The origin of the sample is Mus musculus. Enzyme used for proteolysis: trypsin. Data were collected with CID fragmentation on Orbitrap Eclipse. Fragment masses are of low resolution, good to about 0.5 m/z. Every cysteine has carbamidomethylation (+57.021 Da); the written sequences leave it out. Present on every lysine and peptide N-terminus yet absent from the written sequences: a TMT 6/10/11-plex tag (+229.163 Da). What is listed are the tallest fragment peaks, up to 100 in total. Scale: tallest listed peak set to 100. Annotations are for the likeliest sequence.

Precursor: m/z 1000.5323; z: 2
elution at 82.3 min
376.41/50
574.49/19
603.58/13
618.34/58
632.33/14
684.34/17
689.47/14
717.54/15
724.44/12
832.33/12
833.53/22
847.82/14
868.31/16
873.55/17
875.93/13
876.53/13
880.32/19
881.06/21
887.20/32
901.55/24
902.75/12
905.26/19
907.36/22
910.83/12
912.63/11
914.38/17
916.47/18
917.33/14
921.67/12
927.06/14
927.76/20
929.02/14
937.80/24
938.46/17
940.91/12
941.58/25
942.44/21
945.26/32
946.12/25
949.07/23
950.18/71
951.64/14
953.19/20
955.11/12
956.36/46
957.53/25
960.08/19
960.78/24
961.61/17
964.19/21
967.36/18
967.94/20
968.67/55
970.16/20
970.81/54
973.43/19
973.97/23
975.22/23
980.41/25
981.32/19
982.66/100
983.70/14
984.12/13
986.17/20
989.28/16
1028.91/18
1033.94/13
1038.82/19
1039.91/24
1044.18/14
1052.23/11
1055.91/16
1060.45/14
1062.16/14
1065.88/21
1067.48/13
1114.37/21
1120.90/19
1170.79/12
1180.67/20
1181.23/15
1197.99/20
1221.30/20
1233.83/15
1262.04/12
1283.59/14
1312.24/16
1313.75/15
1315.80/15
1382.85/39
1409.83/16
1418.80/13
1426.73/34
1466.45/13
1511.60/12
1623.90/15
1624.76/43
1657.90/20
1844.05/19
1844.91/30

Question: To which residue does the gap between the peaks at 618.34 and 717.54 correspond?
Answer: Observed 99.20, residue mass 99.07, matched to valine (V).

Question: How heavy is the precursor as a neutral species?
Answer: 1999.050 Da, the result of (m/z minus 1.00728) times 2.

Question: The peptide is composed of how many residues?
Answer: Residue count: 13.

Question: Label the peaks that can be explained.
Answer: 376.41 [y1 +K], 574.49 [y3 +VV], 689.47 [y4 +D], 1382.85 [y10], 1657.90 [y12 +CD], 618.34 [b3 +ICD], 717.54 [b4 +V], 1180.67 [b8], 1426.73 [b10 +MD], 1624.76 [b12 +VV]

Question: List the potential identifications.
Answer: ICDVYNSVMDVVK
Match confidence: 0.98
Competing matches: none found

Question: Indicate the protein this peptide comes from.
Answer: FACT complex subunit SPT16 (Supt16h, Q920B9), residues 322 to 334; the same sequence is also encoded elsewhere (other genes: 1).